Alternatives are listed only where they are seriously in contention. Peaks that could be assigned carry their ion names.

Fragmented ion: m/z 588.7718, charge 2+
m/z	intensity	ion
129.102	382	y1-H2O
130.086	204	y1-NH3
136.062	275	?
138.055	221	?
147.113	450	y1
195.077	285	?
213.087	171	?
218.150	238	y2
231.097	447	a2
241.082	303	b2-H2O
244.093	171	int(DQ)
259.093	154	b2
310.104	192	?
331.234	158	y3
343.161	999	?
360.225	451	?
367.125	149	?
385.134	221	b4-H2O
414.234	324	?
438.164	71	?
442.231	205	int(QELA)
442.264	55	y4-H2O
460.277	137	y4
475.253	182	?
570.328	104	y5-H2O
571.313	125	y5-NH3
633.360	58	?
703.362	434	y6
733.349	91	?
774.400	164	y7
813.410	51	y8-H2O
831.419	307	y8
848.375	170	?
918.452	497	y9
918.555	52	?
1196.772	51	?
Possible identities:
1) EESGADQELAK | 99%
Molecular formula: C47H77N13O22 | Theoretical neutral mass: 1175.5306 Da | Mass error: -1.3 ppm | Matched intensity: 56% | Backbone bonds with an ion: 8 of 10 | Source protein: NFX1-type zinc finger-containing protein 1 (ZNFX1, Q9P2E3) | Observed mass: 1175.529 Da

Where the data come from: Sample organism: Homo sapiens. The protease here was trypsin. Mass spectrometer: Orbitrap Exploris 480. Fragmentation method: HCD.